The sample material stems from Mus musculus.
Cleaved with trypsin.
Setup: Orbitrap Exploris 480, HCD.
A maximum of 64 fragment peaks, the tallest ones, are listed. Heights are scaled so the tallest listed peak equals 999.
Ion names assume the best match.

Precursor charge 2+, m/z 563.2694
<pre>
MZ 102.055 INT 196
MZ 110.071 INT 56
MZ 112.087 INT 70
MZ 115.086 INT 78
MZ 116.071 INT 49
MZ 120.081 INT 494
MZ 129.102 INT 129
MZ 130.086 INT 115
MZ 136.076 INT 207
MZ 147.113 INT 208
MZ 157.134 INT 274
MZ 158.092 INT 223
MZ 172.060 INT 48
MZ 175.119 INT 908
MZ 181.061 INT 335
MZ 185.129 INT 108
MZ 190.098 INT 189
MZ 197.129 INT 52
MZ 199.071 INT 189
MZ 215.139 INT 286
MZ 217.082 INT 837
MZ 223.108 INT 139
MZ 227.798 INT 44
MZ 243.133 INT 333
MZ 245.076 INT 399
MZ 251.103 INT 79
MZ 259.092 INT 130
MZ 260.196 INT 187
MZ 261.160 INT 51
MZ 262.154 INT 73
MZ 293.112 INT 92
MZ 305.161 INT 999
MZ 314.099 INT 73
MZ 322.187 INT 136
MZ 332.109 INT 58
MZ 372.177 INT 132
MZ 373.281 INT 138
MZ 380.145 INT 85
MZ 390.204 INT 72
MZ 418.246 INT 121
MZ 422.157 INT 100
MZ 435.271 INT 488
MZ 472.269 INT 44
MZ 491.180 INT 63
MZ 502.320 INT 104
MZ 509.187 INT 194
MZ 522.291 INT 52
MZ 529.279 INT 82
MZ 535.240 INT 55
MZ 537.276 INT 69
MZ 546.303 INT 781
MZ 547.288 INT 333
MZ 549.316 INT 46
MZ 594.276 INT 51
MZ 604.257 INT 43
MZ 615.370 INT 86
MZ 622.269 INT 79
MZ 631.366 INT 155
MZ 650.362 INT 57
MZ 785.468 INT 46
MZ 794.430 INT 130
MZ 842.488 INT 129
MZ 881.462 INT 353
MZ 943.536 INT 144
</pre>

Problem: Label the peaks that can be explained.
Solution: 147.113 is y1, 260.196 is y2, 373.281 is y3, 502.320 is y4, 631.366 is y5, 794.430 is y6, 881.462 is y7, 245.076 is b2, 332.109 is b3, 129.102 is y1-H2O, 130.086 is y1-NH3, 314.099 is b3-H2O, 217.082 is a2, 372.177 is int EEL, 380.145 is int ESY, 422.157 is int YEE, 509.187 is int ESYE, 535.240 is int YEEL, 102.055 is Imm-E, 136.076 is Imm-Y

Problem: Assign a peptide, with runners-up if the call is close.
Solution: DESYEELLK [99%]